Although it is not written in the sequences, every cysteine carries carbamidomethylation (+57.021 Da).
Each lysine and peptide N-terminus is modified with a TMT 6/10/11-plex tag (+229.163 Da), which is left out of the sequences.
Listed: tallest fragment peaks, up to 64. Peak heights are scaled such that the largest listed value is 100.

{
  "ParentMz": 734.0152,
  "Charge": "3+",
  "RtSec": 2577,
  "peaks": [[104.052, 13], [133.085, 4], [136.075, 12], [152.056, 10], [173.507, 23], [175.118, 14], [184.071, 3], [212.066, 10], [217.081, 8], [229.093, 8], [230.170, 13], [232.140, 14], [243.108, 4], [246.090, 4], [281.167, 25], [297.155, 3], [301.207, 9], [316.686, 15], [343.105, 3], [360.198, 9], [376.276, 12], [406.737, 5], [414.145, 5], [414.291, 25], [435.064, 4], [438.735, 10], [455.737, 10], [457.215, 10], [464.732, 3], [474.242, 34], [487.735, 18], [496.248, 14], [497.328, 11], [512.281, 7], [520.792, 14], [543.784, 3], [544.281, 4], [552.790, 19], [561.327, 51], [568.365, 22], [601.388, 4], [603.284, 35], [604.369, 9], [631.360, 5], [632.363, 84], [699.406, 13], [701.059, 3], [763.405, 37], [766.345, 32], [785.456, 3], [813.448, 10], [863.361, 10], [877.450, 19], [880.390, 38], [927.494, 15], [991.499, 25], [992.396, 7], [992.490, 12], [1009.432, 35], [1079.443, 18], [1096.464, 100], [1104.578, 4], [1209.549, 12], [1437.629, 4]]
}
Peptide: ALM(ox)AMNNLSENYENQGR
Est. probability: 0.99
PTMs: oxidation on M3 | Formula: C87[13C]4H147N26[15N]O32S2 | Backbone bonds with an ion: 16 of 16 | Taxon: Homo sapiens | Precursor neutral mass: 2199.024 Da
What each peak is:
imm M 104.052
imm Y 136.075
y1 175.118
int. SE 217.081
int. NN 229.093
intact tag 230.170
y2 232.140
int. NQ 243.108
int. MN 246.090
b1 301.207
y3 360.198
b2 414.291
y4-NH3 457.215
y4 474.242
b3-CH4SO 497.328
b3 561.327
b4-CH4SO 568.365
y5 603.284
a4 604.369
b4 632.363
b5-CH4SO 699.406
b5 763.405
y6 766.345
b6-CH4SO 813.448
y7-NH3 863.361
b6 877.450
y7 880.390
b7-CH4SO 927.494
y8 1009.432
y9-NH3 1079.443
y9 1096.464
b8 1104.578
y10 1209.549
y12 1437.629

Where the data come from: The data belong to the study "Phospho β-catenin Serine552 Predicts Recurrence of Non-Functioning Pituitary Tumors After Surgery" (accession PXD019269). The biological source of the sample is Homo sapiens. SDS lysis of frozen tumour tissue, pooling per subgroup, trypsin digestion, TMT 4-plex labelling, basic pH RP fractionation into 12 fractions, TiO2 phosphopeptide enrichment; nanoLC-MS/MS on Orbitrap Fusion/Velos, HCD, data-dependent. Experimental condition: material: pituitary tumour tissue; clinical group: non-functioning pituitary tumour; extract: TiO2 phosphopeptide enrichment; tmt channels: non-invasive/non-recurrent (126), invasive (127, 129), recurrent (130); fraction: bRPLC fraction 8. Protease for the digest: trypsin. Fragmentation technique: HCD.